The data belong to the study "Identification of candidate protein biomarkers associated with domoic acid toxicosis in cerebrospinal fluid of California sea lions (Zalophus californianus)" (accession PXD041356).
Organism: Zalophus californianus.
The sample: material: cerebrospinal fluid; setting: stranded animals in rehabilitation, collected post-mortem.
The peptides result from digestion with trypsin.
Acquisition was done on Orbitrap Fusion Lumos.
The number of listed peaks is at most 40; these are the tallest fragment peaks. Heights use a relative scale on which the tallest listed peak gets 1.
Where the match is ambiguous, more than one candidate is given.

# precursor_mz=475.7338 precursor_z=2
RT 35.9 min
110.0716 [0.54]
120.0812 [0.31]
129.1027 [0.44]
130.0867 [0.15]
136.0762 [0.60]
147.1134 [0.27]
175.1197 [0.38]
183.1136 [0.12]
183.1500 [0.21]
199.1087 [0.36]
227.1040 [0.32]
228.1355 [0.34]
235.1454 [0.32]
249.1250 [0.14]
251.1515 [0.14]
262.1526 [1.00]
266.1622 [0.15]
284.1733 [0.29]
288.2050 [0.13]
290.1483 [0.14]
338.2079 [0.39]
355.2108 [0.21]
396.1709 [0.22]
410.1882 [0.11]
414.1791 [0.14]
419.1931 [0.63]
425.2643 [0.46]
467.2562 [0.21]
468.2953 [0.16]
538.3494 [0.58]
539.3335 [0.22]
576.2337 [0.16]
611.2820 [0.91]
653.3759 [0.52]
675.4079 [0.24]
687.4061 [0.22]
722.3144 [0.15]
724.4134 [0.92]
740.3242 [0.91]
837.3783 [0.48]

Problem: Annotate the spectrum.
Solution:
262.1526	y2
740.3242	y6
611.2820	y5
419.1931	y7++
837.3783	y7
175.1197	y1
120.0812	F immonium
183.1500	a2
576.2337	int. PESFD
722.3144	y6-H2O
410.1882	y7-H2O++

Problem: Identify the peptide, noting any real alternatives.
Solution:
1. LPESFDSR: 0.99

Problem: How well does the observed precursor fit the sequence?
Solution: Using the theoretical m/z of 475.7325, one obtains an error of +2.7 ppm.

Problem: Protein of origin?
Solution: Cathepsin B (CTSB, A0A6J2DGP3), residues 80 to 87.